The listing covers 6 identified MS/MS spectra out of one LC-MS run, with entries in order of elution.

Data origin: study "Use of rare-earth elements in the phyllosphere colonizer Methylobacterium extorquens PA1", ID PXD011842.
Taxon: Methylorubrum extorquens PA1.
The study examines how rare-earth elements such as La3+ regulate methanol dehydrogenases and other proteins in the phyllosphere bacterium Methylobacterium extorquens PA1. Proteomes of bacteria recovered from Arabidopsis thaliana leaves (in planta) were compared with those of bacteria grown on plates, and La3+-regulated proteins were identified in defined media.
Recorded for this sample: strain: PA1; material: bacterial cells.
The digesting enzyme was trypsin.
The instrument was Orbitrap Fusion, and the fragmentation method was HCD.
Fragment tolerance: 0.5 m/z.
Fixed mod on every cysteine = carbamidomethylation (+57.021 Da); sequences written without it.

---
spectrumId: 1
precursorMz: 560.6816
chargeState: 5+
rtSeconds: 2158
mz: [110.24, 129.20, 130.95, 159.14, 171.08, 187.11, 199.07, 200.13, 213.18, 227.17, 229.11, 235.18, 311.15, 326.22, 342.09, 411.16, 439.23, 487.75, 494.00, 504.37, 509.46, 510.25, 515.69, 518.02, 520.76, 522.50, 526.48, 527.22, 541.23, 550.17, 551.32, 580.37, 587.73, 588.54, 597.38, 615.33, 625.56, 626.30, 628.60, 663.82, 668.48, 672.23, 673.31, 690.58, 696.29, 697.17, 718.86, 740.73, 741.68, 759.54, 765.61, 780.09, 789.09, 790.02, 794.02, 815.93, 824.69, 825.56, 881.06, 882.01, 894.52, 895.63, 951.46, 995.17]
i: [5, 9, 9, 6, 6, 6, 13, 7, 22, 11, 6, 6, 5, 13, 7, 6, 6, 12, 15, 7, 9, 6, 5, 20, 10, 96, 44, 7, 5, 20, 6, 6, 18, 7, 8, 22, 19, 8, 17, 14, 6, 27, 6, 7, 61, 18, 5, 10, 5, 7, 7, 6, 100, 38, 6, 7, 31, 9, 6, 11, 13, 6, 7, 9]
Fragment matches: 628.60: y11 2+; 740.73: y13 2+; 494.00: y13 3+; 789.09: y14 2+; 526.48: y14 3+; 550.17: y15 3+; 625.56: y17 3+; 995.17: y18 2+; 663.82: y18 3+; 159.14: b2; 615.33: b7; 311.15: y3-H2O; 541.23: b6-NH3; 597.38: b7-H2O; 130.95: a2; 696.29: y19 3+ or b8-H2O; 824.69: y15 2+ or b24 3+; 110.24: imm H
Candidate peptides:
1. GTEAQAGVPDLLAPHSESTQSTHRPGR	firm

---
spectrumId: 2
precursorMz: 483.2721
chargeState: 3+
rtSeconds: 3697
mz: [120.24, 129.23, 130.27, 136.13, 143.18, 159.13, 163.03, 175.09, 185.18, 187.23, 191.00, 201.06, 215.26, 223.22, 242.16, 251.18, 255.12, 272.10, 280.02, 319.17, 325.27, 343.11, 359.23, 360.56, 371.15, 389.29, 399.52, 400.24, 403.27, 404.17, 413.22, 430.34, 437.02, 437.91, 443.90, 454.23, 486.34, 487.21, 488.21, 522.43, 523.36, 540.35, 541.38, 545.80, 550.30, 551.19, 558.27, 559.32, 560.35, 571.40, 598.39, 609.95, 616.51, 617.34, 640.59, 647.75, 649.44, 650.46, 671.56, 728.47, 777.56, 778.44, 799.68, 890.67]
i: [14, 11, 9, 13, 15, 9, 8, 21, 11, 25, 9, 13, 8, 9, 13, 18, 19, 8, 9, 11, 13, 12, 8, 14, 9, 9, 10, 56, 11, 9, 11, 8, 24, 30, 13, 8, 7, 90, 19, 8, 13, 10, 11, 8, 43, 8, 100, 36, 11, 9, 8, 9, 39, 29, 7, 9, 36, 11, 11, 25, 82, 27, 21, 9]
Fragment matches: 175.09: y1; 272.10: y2; 343.11: y3; 400.24: y4; 487.21: y5; 558.27: y6; 671.56: y7; 728.47: y8; 251.18: b2; 550.30: b5; 649.44: b6; 777.56: b8; 389.29: b8 2+; 890.67: b9; 255.12: y2-NH3; 540.35: y6-H2O; 223.22: a2; 325.27: b6 2+ or y3-H2O; 488.21: y5 isotope; 551.19: b5 isotope; 559.32: y6 isotope; 650.46: b6 isotope; 778.44: b8 isotope
Candidate peptides:
1. HIADLVAGIASGAPR	firm

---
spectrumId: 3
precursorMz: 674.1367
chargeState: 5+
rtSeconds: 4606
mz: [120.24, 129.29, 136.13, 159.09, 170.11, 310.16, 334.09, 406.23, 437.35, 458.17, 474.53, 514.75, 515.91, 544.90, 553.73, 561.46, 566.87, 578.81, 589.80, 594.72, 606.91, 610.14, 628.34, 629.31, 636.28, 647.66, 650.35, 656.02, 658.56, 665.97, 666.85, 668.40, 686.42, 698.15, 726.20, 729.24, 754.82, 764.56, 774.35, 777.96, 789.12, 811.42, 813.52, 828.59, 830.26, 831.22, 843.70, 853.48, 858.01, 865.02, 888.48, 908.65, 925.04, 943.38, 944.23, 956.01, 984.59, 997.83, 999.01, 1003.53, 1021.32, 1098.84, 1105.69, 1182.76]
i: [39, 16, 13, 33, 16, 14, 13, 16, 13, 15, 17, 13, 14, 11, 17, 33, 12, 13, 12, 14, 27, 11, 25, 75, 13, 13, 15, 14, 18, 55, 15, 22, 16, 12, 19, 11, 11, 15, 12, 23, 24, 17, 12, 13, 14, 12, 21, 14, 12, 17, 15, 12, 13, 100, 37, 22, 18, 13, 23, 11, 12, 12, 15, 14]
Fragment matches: 474.53: y4; 561.46: y5; 811.42: y7; 830.26: y15 2+; 943.38: y17 2+; 629.31: y17 3+; 888.48: y24 3+; 334.09: b2; 984.59: b17 2+; 665.97: y18-H2O 3+; 120.24: imm F; 159.09: imm W
Candidate peptides:
1. WFNEQKGFGFIQPEDGSKDVFVHISAVER	good

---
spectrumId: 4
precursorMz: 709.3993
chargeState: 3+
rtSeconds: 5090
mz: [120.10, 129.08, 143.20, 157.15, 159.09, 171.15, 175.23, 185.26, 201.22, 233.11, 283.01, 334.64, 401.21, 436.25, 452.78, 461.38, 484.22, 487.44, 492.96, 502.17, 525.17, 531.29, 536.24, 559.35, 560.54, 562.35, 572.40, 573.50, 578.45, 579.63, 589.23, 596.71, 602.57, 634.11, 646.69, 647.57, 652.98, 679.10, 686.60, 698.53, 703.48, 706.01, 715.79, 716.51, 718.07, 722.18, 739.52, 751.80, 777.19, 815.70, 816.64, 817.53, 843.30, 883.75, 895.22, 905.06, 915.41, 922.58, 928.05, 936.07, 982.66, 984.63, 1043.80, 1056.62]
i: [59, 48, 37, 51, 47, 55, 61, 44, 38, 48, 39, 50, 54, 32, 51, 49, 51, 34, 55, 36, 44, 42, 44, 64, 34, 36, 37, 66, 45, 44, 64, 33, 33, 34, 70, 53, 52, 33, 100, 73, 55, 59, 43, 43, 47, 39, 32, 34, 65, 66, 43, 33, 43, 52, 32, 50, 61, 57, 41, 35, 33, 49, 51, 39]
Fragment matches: 175.23: y1; 573.50: y5; 815.70: y7; 1043.80: y9; 984.63: b9; 492.96: b9 2+; 686.60: y6 or b6; 816.64: y7 isotope
Candidate peptides:
1. RVSELTQLGVEVEILDVAR	good

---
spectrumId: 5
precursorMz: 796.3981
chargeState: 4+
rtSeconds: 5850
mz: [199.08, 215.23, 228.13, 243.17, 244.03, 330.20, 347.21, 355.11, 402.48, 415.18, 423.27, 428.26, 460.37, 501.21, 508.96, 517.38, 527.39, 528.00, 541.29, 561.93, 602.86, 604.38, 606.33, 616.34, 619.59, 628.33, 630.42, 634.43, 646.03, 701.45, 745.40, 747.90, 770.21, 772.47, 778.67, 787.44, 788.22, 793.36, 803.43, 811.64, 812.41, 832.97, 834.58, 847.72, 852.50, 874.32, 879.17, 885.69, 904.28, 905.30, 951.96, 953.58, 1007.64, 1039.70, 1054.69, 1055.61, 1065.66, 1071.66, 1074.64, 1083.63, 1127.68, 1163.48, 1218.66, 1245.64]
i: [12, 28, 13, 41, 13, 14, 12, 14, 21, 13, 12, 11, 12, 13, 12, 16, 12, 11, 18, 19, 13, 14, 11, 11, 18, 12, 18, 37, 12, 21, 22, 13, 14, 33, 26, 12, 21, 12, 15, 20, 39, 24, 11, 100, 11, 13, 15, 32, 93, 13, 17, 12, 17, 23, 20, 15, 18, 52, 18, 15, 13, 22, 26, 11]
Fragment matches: 415.18: y3; 811.64: y6; 953.58: y8; 1054.69: y9; 528.00: y9 2+; 847.72: y15 2+; 904.28: y16 2+; 1039.70: y19 2+; 1163.48: y21 2+; 243.17: b2; 330.20: b3; 616.34: b6; 745.40: b7; 541.29: b5-H2O; 1245.64: b12-H2O; 215.23: a2; 1055.61: y9 isotope
Candidate peptides:
1. IESTQGEICSGTLIAQDIVLTAAHCVMHK	firm

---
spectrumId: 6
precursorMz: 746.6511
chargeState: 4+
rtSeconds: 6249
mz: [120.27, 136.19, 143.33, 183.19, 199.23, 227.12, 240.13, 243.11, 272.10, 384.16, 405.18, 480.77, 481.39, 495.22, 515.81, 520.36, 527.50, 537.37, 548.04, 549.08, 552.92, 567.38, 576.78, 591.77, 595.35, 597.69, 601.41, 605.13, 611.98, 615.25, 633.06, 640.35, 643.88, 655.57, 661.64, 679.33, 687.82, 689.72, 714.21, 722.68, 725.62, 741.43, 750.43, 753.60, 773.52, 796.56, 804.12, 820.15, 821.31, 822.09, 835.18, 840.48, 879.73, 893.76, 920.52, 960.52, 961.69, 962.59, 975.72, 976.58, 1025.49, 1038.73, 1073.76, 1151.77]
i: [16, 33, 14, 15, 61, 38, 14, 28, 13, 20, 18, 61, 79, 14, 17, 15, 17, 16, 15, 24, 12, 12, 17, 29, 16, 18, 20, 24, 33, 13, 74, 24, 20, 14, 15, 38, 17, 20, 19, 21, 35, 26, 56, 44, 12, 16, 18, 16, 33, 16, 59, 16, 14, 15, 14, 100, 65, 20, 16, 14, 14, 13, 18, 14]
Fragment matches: 405.18: y3; 679.33: y5; 750.43: y6; 960.52: y8; 480.77: y8 2+; 1073.76: y9; 537.37: y9 2+; 804.12: y14 2+; 227.12: b2; 597.69: b12 2+; 633.06: b13 2+; 689.72: b14 2+; 753.60: b16 2+; 835.18: b17 2+; 199.23: a2; 136.19: imm Y; 961.69: y8 isotope
Candidate peptides:
1. IIAGNASRPLAEAIAGYLELPLANCMVR	good